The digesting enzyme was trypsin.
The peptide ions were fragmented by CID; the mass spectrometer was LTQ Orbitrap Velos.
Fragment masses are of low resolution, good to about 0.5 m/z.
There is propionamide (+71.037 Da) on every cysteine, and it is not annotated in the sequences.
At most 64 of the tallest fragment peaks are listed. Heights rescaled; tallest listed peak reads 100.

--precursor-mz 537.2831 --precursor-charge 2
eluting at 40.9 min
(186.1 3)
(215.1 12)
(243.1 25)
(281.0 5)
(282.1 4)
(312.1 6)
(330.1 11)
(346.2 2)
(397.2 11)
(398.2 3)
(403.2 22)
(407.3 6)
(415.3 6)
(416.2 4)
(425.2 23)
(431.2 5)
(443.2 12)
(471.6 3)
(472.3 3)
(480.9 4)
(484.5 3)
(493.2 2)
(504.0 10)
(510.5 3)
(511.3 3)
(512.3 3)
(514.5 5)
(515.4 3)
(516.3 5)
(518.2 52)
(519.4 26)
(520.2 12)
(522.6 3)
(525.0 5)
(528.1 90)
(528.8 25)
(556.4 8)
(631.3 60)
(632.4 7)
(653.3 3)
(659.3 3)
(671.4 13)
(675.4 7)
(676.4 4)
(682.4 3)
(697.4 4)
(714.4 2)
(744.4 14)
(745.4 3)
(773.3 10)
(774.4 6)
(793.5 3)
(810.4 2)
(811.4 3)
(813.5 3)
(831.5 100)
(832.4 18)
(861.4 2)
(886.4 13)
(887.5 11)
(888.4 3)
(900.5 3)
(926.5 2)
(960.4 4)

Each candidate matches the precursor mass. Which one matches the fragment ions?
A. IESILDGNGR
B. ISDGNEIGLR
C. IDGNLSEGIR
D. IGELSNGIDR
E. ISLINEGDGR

IESILDGNGR, candidate A.

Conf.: confident
Identified fragments:
- y3, 346.2
- y4, 403.2
- y5, 518.2
- y6, 631.3
- y7, 744.4
- y8, 831.5
- y9, 960.4
- b2, 243.1
- b3, 330.1
- b4, 443.2
- b5, 556.4
- b6, 671.4
- y8-H2O, 813.5
- b3-H2O, 312.1
- b4-H2O, 425.2
- b6-H2O, 653.3
- a4, 415.3
- a2 or y2-NH3, 215.1
- precursor-H2O 2+, 528.1
- y6 M+1, 632.4
- y7 M+1, 745.4
- y8 M+1, 832.4